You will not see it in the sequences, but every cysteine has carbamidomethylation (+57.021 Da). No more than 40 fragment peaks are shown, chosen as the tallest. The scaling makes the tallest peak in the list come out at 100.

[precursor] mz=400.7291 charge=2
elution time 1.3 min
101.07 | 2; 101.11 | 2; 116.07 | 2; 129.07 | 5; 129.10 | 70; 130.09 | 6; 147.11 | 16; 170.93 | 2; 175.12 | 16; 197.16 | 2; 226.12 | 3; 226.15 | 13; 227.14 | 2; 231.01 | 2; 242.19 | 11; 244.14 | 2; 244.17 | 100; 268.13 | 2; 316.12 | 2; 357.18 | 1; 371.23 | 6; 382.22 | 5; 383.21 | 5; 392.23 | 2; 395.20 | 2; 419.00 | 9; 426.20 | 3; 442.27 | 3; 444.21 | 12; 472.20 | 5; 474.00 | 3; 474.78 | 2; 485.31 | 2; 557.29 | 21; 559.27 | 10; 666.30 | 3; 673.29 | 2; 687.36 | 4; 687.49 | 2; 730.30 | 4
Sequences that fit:
#1 LKEADPK - very high, 99%
Modified residues: none
Molecular formula: C35H61N9O12
Calculated monoisotopic mass: 799.4440 Da
Precursor error: -0.4 ppm
Share of listed intensity explained: 77%
Backbone bonds with an ion: 6 of 6
Residues whose order the peaks leave open: none
Peaks accounted for: y2 (244.17), y1-18 (129.10), b5 (557.29), y1 (147.11), y2-18 (226.15), KEAD internal (444.21), b2 (242.19), y5 (559.27), y1-17 (130.09), b3 (371.23), y6 (687.36), b4 (442.27), K immonium (101.11), EAD internal (316.12), y2-17 (227.14)

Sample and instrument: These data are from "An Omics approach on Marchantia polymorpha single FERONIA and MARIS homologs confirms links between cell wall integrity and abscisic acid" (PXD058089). This sample is of Marchantia polymorpha origin. Sample details: run type: fraction series; material: thallus with rhizoids; pooled conditions: Tak-1, Tak-2, Mpfer-1, Mpmri-1; extract: strong cation exchange fractionation; fraction: SCX fraction 7. The protease here was trypsin. Fragmentation was carried out by HCD, with Q Exactive Plus as the instrument.